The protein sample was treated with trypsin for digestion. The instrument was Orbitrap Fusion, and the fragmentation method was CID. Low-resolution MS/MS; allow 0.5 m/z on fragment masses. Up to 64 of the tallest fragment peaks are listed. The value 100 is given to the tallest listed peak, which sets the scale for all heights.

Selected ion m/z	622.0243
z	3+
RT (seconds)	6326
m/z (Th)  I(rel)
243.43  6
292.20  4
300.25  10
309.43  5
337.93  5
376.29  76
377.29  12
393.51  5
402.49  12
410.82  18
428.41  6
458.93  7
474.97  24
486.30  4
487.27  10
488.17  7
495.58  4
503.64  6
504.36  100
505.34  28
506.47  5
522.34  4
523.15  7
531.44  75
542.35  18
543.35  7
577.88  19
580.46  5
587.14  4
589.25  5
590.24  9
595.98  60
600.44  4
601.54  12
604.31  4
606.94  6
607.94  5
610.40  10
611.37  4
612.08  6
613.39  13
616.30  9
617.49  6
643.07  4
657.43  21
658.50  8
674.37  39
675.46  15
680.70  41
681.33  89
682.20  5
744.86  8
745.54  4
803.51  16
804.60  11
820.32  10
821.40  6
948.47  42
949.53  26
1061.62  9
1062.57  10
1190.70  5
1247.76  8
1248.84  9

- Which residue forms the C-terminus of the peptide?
  Lysine, symbol K.

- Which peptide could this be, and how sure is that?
  [TMT6plex]-NVVDYQIEGLQK[TMT6plex] (0.99)

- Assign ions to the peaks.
  - 376.29: y1
- 377.29: y1 M+1
- 402.49: y5^2
- 410.82: b5^2
- 458.93: y6^2
- 474.97: b6^2
- 486.30: y2-H2O
- 487.27: y2-NH3
- 504.36: y2
- 505.34: y2 M+1
- 522.34: b7-H2O^2
- 531.44: b7^2
- 542.35: b3
- 543.35: b3 M+1
- 595.98: b8^2
- 600.44: y3-NH3
- 604.31: y8^2
- 616.30: p-H2O^3
- 657.43: b4
- 658.50: b4 M+1
- 674.37: y4
- 675.46: y4 M+1
- 681.33: b10^2
- 744.86: b11^2
- 803.51: y5
- 820.32: b5
- 821.40: b5 M+1
- 948.47: b6
- 949.53: b6 M+1
- 1061.62: b7
- 1247.76: b9